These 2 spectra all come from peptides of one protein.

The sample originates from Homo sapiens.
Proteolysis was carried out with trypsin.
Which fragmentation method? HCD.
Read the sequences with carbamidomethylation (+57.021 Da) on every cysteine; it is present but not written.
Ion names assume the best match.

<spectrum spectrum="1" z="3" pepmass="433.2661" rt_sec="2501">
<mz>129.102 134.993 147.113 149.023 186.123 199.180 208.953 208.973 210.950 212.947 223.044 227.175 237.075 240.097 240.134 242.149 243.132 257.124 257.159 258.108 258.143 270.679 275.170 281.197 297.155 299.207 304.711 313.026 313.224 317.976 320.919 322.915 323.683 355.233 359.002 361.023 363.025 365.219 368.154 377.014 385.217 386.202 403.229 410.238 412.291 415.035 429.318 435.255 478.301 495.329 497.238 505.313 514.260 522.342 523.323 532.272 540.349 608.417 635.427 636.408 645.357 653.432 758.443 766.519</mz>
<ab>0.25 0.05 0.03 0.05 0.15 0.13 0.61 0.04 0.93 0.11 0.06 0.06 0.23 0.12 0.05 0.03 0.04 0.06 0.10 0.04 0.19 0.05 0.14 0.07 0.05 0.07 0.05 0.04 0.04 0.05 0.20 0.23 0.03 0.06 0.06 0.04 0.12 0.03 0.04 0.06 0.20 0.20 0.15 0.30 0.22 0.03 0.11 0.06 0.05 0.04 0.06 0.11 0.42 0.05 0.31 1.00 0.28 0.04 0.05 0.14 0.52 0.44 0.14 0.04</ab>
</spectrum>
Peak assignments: [(147.113, "y1 +K"), (275.170, "y2 +Q"), (403.229, "y3 +Q"), (532.272, "y4 +E"), (645.357, "y5 +I"), (758.443, "y6 +L"), (186.123, "b2 +GK"), (299.207, "b3 +L"), (412.291, "b4 +L"), (540.349, "b5 +Q"), (270.679, "b5++"), (653.432, "b6 +L"), (766.519, "b7 +I"), (129.102, "y1-H2O"), (257.159, "y2-H2O"), (258.143, "y2-NH3"), (385.217, "y3-H2O"), (386.202, "y3-NH3"), (514.260, "y4-H2O"), (281.197, "b3-H2O"), (522.342, "b5-H2O"), (523.323, "b5-NH3"), (635.427, "b6-H2O"), (636.408, "b6-NH3"), (199.180, "LL-CO internal"), (227.175, "LL internal"), (240.097, "EQ-H2O internal"), (242.149, "LQ internal"), (243.132, "IE internal"), (257.124, "QQ internal"), (258.108, "EQ internal"), (355.233, "LLQ internal")]
Possible peptides:
1) GKLLQLIEQQK	secure, 99%

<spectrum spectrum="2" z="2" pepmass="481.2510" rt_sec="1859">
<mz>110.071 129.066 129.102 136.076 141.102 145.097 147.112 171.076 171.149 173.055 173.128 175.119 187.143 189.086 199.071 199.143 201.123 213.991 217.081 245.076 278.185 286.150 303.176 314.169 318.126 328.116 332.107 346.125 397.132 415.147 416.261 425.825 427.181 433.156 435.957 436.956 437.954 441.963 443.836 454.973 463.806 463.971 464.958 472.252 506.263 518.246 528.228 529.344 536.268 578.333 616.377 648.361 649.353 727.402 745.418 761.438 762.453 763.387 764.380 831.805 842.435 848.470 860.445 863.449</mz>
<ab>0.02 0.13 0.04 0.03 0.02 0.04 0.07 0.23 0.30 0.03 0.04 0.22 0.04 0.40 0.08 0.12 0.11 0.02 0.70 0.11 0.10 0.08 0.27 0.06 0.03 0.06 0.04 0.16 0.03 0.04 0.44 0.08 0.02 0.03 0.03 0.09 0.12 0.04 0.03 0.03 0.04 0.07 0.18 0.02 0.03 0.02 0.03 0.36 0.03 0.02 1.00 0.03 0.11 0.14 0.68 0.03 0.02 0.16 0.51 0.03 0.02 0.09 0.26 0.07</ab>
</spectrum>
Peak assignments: [(175.119, "y1 +R"), (303.176, "y2 +Q"), (416.261, "y3 +I"), (529.344, "y4 +L"), (616.377, "y5 +S"), (745.418, "y6 +E"), (860.445, "y7 +N[Deamidated]"), (217.081, "b2 +TN[Deamidated]"), (346.125, "b3 +E"), (433.156, "b4 +S"), (286.150, "y2-NH3"), (727.402, "y6-H2O"), (842.435, "y7-H2O"), (199.071, "b2-H2O"), (328.116, "b3-H2O"), (415.147, "b4-H2O"), (528.228, "b5-H2O"), (189.086, "a2"), (318.126, "a3"), (173.128, "SL-CO internal"), (201.123, "SL internal"), (245.076, "N[Deamidated]E internal"), (332.107, "N[Deamidated]ES internal")]
Possible peptides:
1) TN[Deamidated]ESLIQR	secure, 99%

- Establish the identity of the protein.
  Spindle and centriole-associated protein 1 (SPICE1, Q8N0Z3).

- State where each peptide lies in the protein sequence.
  TNESLIQR (658-665), GKLLQLIEQQK (743-753).

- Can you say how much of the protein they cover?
  Residues covered: 19; residues in the protein: 855; coverage: 2%.